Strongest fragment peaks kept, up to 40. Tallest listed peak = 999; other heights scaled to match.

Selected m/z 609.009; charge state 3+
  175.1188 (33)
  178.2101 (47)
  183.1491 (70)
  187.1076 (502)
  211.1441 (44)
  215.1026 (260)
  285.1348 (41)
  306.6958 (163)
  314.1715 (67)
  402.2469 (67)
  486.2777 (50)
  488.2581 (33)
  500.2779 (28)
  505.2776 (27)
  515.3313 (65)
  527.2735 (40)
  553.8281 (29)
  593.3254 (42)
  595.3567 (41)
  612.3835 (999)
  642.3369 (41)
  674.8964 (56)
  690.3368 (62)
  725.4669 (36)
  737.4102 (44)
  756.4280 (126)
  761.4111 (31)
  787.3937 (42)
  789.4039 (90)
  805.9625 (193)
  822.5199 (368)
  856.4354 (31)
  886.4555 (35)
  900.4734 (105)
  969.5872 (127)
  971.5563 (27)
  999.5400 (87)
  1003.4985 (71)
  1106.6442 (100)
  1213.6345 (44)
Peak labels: y5 at 612.3835; a2 at 187.1076; y7 at 822.5199; b2 at 215.1026; y12^2 at 805.9625; y5^2 at 306.6958; y8 at 969.5872; y11^2 at 756.4280; y9 at 1106.6442; b7 at 1003.4985; int PI-CO at 183.1491; b3 at 314.1715; y3 at 402.2469; y4 at 515.3313; int YK(+114.04)HF at 690.3368; y10^2 at 674.8964; b9 at 1213.6345; int PI at 211.1441; y5-NH3 at 595.3567; int HF at 285.1348; int VYK(+114.04)H at 642.3369; int K(+114.04)HF at 527.2735; y6 at 725.4669; y1 at 175.1188; b6 at 856.4354; y9^2 at 553.8281; int VYK(+114.04) at 505.2776
Proposed sequence: DVVYK(+114.04)HFPIPLINR [secure]
Elemental formula: C86H133N23O21; Calculated mass: 1824.0046 Da; Matched intensity: 85%; Bonds covered: 11 of 13; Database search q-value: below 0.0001; From protein: E3 ubiquitin-protein ligase RNF213 (RNF213, Q63HN8); Organism: Homo sapiens; Neutral mass: 1824.005 Da; Order taken from the database: D1-V2, I12-N13

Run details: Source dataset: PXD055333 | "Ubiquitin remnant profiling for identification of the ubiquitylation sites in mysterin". The sample originates from Homo sapiens. Experimental condition: strain: HEK293T; material: cells; genotype: mysterin RING finger mutant (H4014N) overexpression; extract: K-ε-GG ubiquitin remnant peptide enrichment. The proteins had been digested by trypsin. Which instrument and fragmentation? Orbitrap Fusion Lumos and HCD.